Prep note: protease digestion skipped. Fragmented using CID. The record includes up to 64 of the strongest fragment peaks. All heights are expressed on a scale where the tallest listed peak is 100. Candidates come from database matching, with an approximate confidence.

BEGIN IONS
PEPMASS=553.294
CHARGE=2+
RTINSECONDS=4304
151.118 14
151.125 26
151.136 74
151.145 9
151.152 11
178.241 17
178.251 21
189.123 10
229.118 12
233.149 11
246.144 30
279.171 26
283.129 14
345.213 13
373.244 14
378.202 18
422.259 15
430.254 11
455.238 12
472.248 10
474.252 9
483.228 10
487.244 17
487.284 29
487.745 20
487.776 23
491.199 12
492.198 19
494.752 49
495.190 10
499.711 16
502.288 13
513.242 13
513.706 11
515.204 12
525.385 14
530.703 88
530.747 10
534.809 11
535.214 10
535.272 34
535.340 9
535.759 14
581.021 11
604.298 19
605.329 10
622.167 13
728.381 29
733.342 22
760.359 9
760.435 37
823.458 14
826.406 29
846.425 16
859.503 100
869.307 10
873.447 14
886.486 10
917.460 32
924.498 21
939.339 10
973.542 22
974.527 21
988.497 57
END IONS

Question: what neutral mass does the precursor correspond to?
1104.573 Da = 2 × (m/z − 1.00728).

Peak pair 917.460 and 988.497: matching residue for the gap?
The residue matching the gap of 71.037 is alanine (A), residue mass 71.037.

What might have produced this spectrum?
  YITPEELAAV (confident, 99%)

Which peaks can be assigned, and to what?
988.497 is b9, 917.460 is b8, 728.381 is y7, 733.342 is b6, 924.498 is y9-H2O, 604.298 is b5, 378.202 is b3, 846.425 is b7, 373.244 is y4, 502.288 is y5, 189.123 is y2

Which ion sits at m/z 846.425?
m/z 846.425 represents b7, namely the first 7 residues (YITPEEL), charge 1+.

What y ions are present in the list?
y2, y4, y5 and y7.

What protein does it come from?
DDRGK domain-containing protein 1 (DDRGK1, Q96HY6), residues 270 to 279.

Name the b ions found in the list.
b3, b5, b6, b7, b8 and b9.